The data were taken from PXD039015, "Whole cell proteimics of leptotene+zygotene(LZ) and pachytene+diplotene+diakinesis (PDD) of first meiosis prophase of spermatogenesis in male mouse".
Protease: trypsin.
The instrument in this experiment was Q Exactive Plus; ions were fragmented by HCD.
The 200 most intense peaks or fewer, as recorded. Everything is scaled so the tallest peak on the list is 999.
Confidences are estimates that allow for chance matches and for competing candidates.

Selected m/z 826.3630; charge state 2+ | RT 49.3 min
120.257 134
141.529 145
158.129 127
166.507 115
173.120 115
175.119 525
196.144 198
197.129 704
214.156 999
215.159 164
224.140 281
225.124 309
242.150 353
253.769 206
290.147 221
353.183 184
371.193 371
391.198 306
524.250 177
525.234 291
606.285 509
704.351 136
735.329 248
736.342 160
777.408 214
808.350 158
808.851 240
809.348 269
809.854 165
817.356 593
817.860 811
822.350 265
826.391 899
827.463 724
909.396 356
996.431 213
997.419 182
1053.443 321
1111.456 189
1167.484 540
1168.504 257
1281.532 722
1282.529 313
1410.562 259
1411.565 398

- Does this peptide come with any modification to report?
  Negative.

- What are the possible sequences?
  QLENGGGSSSESQTDR
Confidence in the match: very strong, 99%

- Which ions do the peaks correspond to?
  a2 at 214.156, precursor-17^2 at 817.860, y13 at 1281.532, precursor-18^2 at 817.356, y12 at 1167.484, y1 at 175.119, y5 at 606.285, y14 M+1 at 1411.565, b3 at 371.193, y8 at 909.396, b2 at 242.150, y10 at 1053.443, y13 M+1 at 1282.529, b2-17 at 225.124, y3 at 391.198, b5-17 at 525.234, b2-18 at 224.140, y7 at 822.350, y14 at 1410.562, y6 at 735.329, y2 at 290.147, y9 at 996.431, b3-18 at 353.183, b5-18 at 524.250, a2 M+1 at 215.159

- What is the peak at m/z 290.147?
  The peak at m/z 290.147 belongs to y2, i.e. the last 2 residues (DR), charge 1+.

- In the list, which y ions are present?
  y1, y2, y3, y5, y6, y7, y8, y9, y10, y12, y13 and y14.

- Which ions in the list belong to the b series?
  b2 and b3.